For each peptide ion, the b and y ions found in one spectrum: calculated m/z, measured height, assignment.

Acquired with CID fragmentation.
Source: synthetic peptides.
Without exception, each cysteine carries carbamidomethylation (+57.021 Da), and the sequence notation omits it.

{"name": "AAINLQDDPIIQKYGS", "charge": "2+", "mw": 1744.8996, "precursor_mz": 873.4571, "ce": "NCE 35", "peaks": [[256.166,0.01,"b3"],[326.135,0.05,"y3"],[370.208,0.13,"b4"],[453.258,0.01,"y8²⁺"],[454.230,0.50,"y4"],[483.293,0.12,"b5"],[568.285,0.02,"y10²⁺"],[582.288,0.66,"y5"],[611.351,0.09,"b6"],[688.856,0.03,"y12²⁺"],[695.372,0.66,"y6"],[710.893,0.03,"b13²⁺"],[726.378,0.25,"b7"],[745.878,0.17,"y13²⁺"],[792.425,0.54,"b14²⁺"],[802.420,0.24,"y14²⁺"],[808.456,0.07,"y7"],[820.936,0.51,"b15²⁺"],[837.938,0.04,"y15²⁺"],[841.405,0.68,"b8"],[905.509,0.69,"y8"],[938.458,0.06,"b9"],[1020.536,0.26,"y9"],[1051.542,0.57,"b10"],[1135.563,0.29,"y10"],[1164.626,1.00,"b11"],[1263.622,0.29,"y11"],[1292.684,0.68,"b12"],[1376.706,0.12,"y12"],[1420.779,0.22,"b13"],[1490.749,0.05,"y13"],[1583.843,0.01,"b14"],[1674.870,0.01,"y15"]]}

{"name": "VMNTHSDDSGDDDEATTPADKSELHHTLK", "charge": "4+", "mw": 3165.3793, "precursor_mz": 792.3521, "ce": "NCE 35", "peaks": [[231.116,0.01,"b2"],[249.655,0.01,"y4²⁺"],[250.154,0.01,"y6³⁺"],[260.197,0.02,"y2"],[292.136,0.01,"b5²⁺"],[318.185,0.01,"y5²⁺"],[322.179,0.01,"y8³⁺"],[345.159,0.02,"b3"],[361.245,0.03,"y3"],[374.727,0.07,"y6²⁺"],[393.166,0.02,"b7²⁺"],[403.219,0.03,"y10³⁺"],[439.248,0.02,"y7²⁺"],[446.207,0.02,"b4"],[459.249,0.06,"y12³⁺"],[498.303,0.07,"y4"],[522.706,0.02,"b10²⁺"],[526.614,0.04,"y14³⁺"],[546.812,0.06,"y9²⁺"],[550.293,0.14,"y15³⁺"],[580.220,0.08,"b11²⁺"],[583.266,0.10,"b5"],[593.307,0.06,"y16³⁺"],[604.325,0.02,"y10²⁺"],[631.650,0.14,"y17³⁺"],[635.362,0.11,"y5"],[637.733,0.08,"b12²⁺"],[639.844,0.06,"y11²⁺"],[669.992,0.20,"y18³⁺"],[670.298,0.20,"b6"],[688.370,0.56,"y12²⁺"],[695.247,0.23,"b13²⁺"],[708.334,0.14,"y19³⁺"],[727.342,0.15,"y20³⁺"],[734.962,0.22,"b21³⁺"],[738.894,0.60,"y13²⁺"],[748.446,0.15,"y6"],[756.352,0.32,"y21³⁺"],[759.768,0.47,"b14²⁺"],[763.973,0.18,"b22³⁺"],[785.325,0.04,"b7"],[795.286,0.01,"b15²⁺"],[806.987,0.07,"b23³⁺"],[824.936,1.00,"y15²⁺"],[833.037,0.04,"y23³⁺"],[844.682,0.01,"b24³⁺"],[845.810,0.07,"b16²⁺"],[862.048,0.18,"y24³⁺"],[877.489,0.05,"y7"],[889.458,0.35,"y16²⁺"],[890.368,0.11,"b25³⁺"],[896.334,0.08,"b17²⁺"],[900.352,0.17,"b8"],[907.734,0.21,"y25³⁺"],[941.416,0.08,"y26³⁺"],[946.971,0.30,"y17²⁺"],[964.521,0.06,"y8"],[979.431,0.40,"y27³⁺"],[980.379,0.12,"b19²⁺"],[987.384,0.09,"b9"],[1004.485,0.19,"y18²⁺"],[1007.432,0.27,"b28³⁺"],[1023.111,0.11,"y28³⁺"],[1037.893,0.07,"b20²⁺"],[1044.405,0.06,"b10"],[1061.998,0.03,"y19²⁺"],[1090.509,0.03,"y20²⁺"],[1092.616,0.07,"y9"],[1101.940,0.02,"b21²⁺"],[1134.025,0.03,"y21²⁺"],[1145.456,0.02,"b22²⁺"],[1159.432,0.12,"b11"],[1191.538,0.02,"y22²⁺"],[1207.643,0.01,"y10"],[1209.977,0.03,"b23²⁺"],[1266.519,0.02,"b24²⁺"],[1274.459,0.06,"b12"],[1278.680,0.01,"y11"],[1292.568,0.01,"y24²⁺"],[1375.733,0.02,"y12"],[1389.486,0.04,"b13"],[1403.578,0.01,"b26²⁺"],[1518.529,0.02,"b14"],[1589.566,0.01,"b15"],[1690.613,0.01,"b16"]]}

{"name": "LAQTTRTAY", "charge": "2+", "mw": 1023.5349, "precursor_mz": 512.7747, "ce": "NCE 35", "peaks": [[182.081,0.53,"y1"],[185.128,0.12,"b2"],[253.118,0.14,"y2"],[255.637,0.01,"y4²⁺"],[313.187,0.24,"b3"],[336.195,0.02,"b6²⁺"],[354.166,0.08,"y3"],[356.685,0.04,"y6²⁺"],[386.719,0.06,"b7²⁺"],[414.235,0.42,"b4"],[420.714,1.00,"y7²⁺"],[422.238,0.77,"b8²⁺"],[456.233,0.10,"y8²⁺"],[611.315,0.32,"y5"],[671.383,0.17,"b6"],[712.362,0.51,"y6"],[772.431,0.23,"b7"],[840.421,0.33,"y7"],[843.468,0.87,"b8"],[911.458,0.06,"y8"]]}

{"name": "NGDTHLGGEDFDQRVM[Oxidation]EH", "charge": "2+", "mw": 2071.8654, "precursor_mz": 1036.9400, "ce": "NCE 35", "peaks": [[388.146,0.01,"b4"],[432.155,0.03,"y3"],[441.191,0.01,"b9²⁺"],[525.205,0.07,"b5"],[531.223,0.03,"y4"],[629.752,0.01,"b12²⁺"],[638.289,0.23,"b6"],[661.278,0.02,"y10²⁺"],[687.324,0.05,"y5"],[695.311,0.06,"b7"],[718.299,0.01,"y12²⁺"],[752.332,0.10,"b8"],[771.832,0.01,"b14²⁺"],[774.841,0.08,"y13²⁺"],[815.383,0.69,"y6"],[821.366,0.03,"b15²⁺"],[843.370,0.13,"y14²⁺"],[881.375,0.14,"b9"],[893.894,0.93,"y15²⁺"],[894.884,0.15,"b16²⁺"],[930.410,0.07,"y7"],[951.408,0.23,"y16²⁺"],[959.405,0.60,"b17²⁺"],[979.919,0.14,"y17²⁺"],[996.402,1.00,"b10"],[1077.478,0.29,"y8"],[1143.470,0.05,"b11"],[1192.505,0.13,"y9"],[1258.497,0.75,"b12"],[1321.548,0.04,"y10"],[1378.569,0.09,"y11"],[1386.556,0.05,"b13"],[1435.591,0.32,"y12"],[1542.657,0.04,"b14"],[1548.675,0.10,"y13"],[1641.725,0.06,"b15"],[1685.734,0.01,"y14"],[1788.761,0.01,"b16"],[1901.808,0.01,"y16"],[1917.803,0.03,"b17"]]}

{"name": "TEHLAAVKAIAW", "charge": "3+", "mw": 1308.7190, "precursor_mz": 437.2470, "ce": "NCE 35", "peaks": [[205.097,0.35,"y1"],[231.098,0.01,"b2"],[241.124,0.01,"b4²⁺"],[276.134,0.15,"y2"],[276.642,0.15,"b5²⁺"],[294.679,0.01,"y5²⁺"],[312.161,0.02,"b6²⁺"],[344.213,0.03,"y6²⁺"],[361.695,0.04,"b7²⁺"],[368.156,0.01,"b3"],[379.732,0.02,"y7²⁺"],[389.218,0.01,"y3"],[415.250,0.02,"y8²⁺"],[425.743,0.04,"b8²⁺"],[460.255,0.02,"y4"],[461.261,0.08,"b9²⁺"],[471.792,0.01,"y9²⁺"],[481.241,0.02,"b4"],[517.803,0.28,"b10²⁺"],[540.322,0.05,"y10²⁺"],[552.278,0.05,"b5"],[553.322,1.00,"b11²⁺"],[588.350,0.07,"y5"],[604.843,0.02,"y11²⁺"],[623.315,0.06,"b6"],[687.419,0.02,"y6"],[722.383,0.35,"b7"],[758.456,0.02,"y7"],[829.493,0.01,"y8"],[850.478,0.01,"b8"],[921.515,0.02,"b9"],[942.577,0.01,"y9"],[1034.599,0.01,"b10"]]}

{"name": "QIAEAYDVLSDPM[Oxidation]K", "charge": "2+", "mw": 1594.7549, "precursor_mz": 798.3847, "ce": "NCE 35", "peaks": [[242.150,0.05,"b2"],[294.148,0.02,"y2"],[313.187,0.08,"b3"],[391.201,0.81,"y3"],[442.230,0.18,"b4"],[506.228,0.82,"y4"],[513.267,0.11,"b5"],[542.255,0.03,"y9²⁺"],[593.260,1.00,"y5"],[642.295,0.32,"y11²⁺"],[676.330,0.24,"b6"],[677.813,0.16,"y12²⁺"],[706.344,0.91,"y6"],[734.355,0.08,"y13²⁺"],[791.357,0.05,"b7"],[805.412,0.31,"y7"],[890.425,0.30,"b8"],[920.439,0.81,"y8"],[1003.509,0.24,"b9"],[1083.503,0.94,"y9"],[1090.542,0.31,"b10"],[1154.540,0.72,"y10"],[1205.568,0.31,"b11"],[1283.582,0.25,"y11"],[1302.621,0.02,"b12"],[1354.620,0.69,"y12"],[1449.657,0.11,"b13"]]}

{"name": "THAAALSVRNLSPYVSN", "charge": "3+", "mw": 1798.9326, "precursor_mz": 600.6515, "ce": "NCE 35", "peaks": [[220.093,0.10,"y2"],[239.114,0.01,"b2"],[283.158,0.01,"b6²⁺"],[310.151,0.01,"b3"],[319.161,0.02,"y3"],[326.674,0.01,"b7²⁺"],[376.208,0.01,"b8²⁺"],[381.188,0.01,"b4"],[452.225,0.01,"b5"],[454.259,0.12,"b9²⁺"],[482.225,0.01,"y4"],[511.281,0.02,"b10²⁺"],[525.272,0.01,"y9²⁺"],[565.309,0.02,"b6"],[567.823,0.13,"b11²⁺"],[574.807,0.01,"y10²⁺"],[579.277,0.21,"y5"],[611.339,0.27,"b12²⁺"],[618.323,0.01,"y11²⁺"],[652.341,0.01,"b7"],[659.865,0.02,"b13²⁺"],[666.309,0.05,"y6"],[674.865,0.01,"y12²⁺"],[710.383,0.01,"y13²⁺"],[741.397,0.20,"b14²⁺"],[745.902,0.01,"y14²⁺"],[751.410,0.01,"b8"],[779.393,0.02,"y7"],[790.931,1.00,"b15²⁺"],[834.447,0.46,"b16²⁺"],[849.950,0.01,"y16²⁺"],[893.436,0.01,"y8"],[907.511,0.01,"b9"],[1021.554,0.01,"b10"],[1049.537,0.01,"y9"],[1134.638,0.01,"b11"],[1221.670,0.04,"b12"],[1318.723,0.01,"b13"],[1481.786,0.01,"b14"]]}

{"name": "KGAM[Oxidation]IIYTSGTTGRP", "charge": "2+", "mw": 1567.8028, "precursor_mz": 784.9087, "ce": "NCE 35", "peaks": [[257.161,0.02,"b3"],[272.172,0.02,"y2"],[329.193,0.04,"y3"],[338.175,0.02,"y7²⁺"],[397.217,0.03,"b7²⁺"],[404.196,0.03,"b4"],[430.241,0.06,"y4"],[470.230,0.02,"y9²⁺"],[491.257,0.03,"b9²⁺"],[517.280,0.38,"b5"],[531.289,0.06,"y5"],[570.292,0.03,"b11²⁺"],[583.314,0.04,"y11²⁺"],[588.310,0.14,"y6"],[630.364,0.22,"b6"],[649.326,0.04,"b13²⁺"],[656.832,0.09,"y12²⁺"],[675.342,0.26,"y7"],[692.350,0.04,"y13²⁺"],[727.377,0.88,"b14²⁺"],[776.390,0.72,"y8"],[793.428,0.02,"b7"],[894.475,0.10,"b8"],[939.453,1.00,"y9"],[981.507,0.07,"b9"],[1038.529,0.07,"b10"],[1052.537,0.59,"y10"],[1139.577,0.04,"b11"],[1165.621,0.25,"y11"],[1240.624,0.03,"b12"],[1297.646,0.02,"b13"],[1312.657,0.07,"y12"],[1383.694,0.02,"y13"],[1440.715,0.12,"y14"],[1453.747,0.01,"b14"]]}

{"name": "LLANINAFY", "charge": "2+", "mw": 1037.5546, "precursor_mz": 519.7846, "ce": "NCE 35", "peaks": [[182.081,0.57,"y1"],[227.175,0.08,"b2"],[298.213,0.03,"b3"],[329.150,0.39,"y2"],[400.187,0.19,"y3"],[412.255,0.20,"b4"],[514.230,0.01,"y4"],[525.340,0.10,"b5"],[627.314,0.08,"y5"],[639.382,0.26,"b6"],[710.420,0.26,"b7"],[741.357,0.03,"y6"],[812.394,0.03,"y7"],[857.488,1.00,"b8"]]}

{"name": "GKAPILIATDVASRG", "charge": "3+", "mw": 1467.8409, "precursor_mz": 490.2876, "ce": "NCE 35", "peaks": [[186.124,0.06,"b2"],[232.140,0.10,"y2"],[234.152,0.01,"b5²⁺"],[245.143,0.03,"y5²⁺"],[257.161,0.08,"b3"],[319.172,0.32,"y3"],[347.237,0.22,"b7²⁺"],[353.180,0.12,"y7²⁺"],[354.214,0.02,"b4"],[382.755,0.25,"b8²⁺"],[388.698,0.15,"y8²⁺"],[390.210,0.61,"y4"],[433.279,0.19,"b9²⁺"],[445.241,0.15,"y9²⁺"],[489.278,0.01,"y5"],[490.792,0.01,"b10²⁺"],[540.327,1.00,"b11²⁺"],[558.325,0.02,"y11²⁺"],[575.845,0.67,"b12²⁺"],[580.382,0.27,"b6"],[604.305,0.16,"y6"],[619.361,0.31,"b13²⁺"],[642.370,0.13,"y13²⁺"],[693.466,0.22,"b7"],[697.412,0.22,"b14²⁺"],[705.353,0.14,"y7"],[706.417,0.19,"y14²⁺"],[764.503,0.09,"b8"],[776.390,0.09,"y8"],[865.551,0.04,"b9"],[889.474,0.01,"y9"],[980.578,0.01,"b10"]]}

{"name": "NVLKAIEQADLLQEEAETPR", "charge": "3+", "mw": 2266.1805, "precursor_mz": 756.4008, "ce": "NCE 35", "peaks": [[228.152,0.01,"b4²⁺"],[272.172,0.45,"y2"],[320.213,0.01,"b6²⁺"],[327.203,0.03,"b3"],[373.219,0.62,"y3"],[384.734,0.03,"b7²⁺"],[416.196,0.03,"y7²⁺"],[448.764,0.23,"b8²⁺"],[455.298,0.03,"b4"],[480.225,0.25,"y8²⁺"],[484.282,0.21,"b9²⁺"],[502.262,0.42,"y4"],[526.335,0.26,"b5"],[541.796,0.24,"b10²⁺"],[573.299,0.37,"y5"],[593.309,0.14,"y10²⁺"],[598.338,0.60,"b11²⁺"],[639.419,0.81,"b6"],[650.823,0.14,"y11²⁺"],[654.880,0.47,"b12²⁺"],[686.341,0.09,"y12²⁺"],[702.342,0.62,"y6"],[750.370,0.20,"y13²⁺"],[768.461,0.38,"b7"],[783.430,0.61,"b14²⁺"],[831.384,0.26,"y7"],[847.952,0.33,"b15²⁺"],[871.434,0.11,"y15²⁺"],[883.470,0.54,"b16²⁺"],[896.520,0.24,"b8"],[959.443,0.33,"y8"],[967.557,0.28,"b9"],[971.000,0.15,"y17²⁺"],[998.515,1.00,"b18²⁺"],[1027.542,0.20,"y18²⁺"],[1047.042,0.14,"b19²⁺"],[1072.527,0.05,"y9"],[1082.584,0.24,"b10"],[1185.611,0.04,"y10"],[1195.668,0.25,"b11"],[1300.638,0.08,"y11"],[1308.752,0.26,"b12"],[1371.675,0.06,"y12"]]}

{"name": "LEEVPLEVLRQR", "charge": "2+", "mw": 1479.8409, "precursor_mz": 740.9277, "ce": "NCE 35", "peaks": [[243.134,0.12,"b2"],[303.178,0.05,"y2"],[372.177,0.21,"b3"],[400.741,0.01,"y6²⁺"],[457.283,0.02,"y7²⁺"],[459.279,0.05,"y3"],[471.245,0.06,"b4"],[505.809,0.56,"y8²⁺"],[555.343,0.82,"y9²⁺"],[568.298,0.02,"b5"],[572.363,0.04,"y4"],[589.843,0.03,"b10²⁺"],[619.864,1.00,"y10²⁺"],[671.431,0.20,"y5"],[681.382,0.04,"b6"],[684.386,0.17,"y11²⁺"],[800.474,0.03,"y6"],[810.424,0.05,"b7"],[909.493,0.03,"b8"],[913.558,0.04,"y7"],[1010.611,0.26,"y8"],[1022.577,0.01,"b9"],[1109.679,0.03,"y9"],[1178.678,0.07,"b10"],[1238.722,0.01,"y10"],[1306.737,0.11,"b11"],[1367.764,0.01,"y11"]]}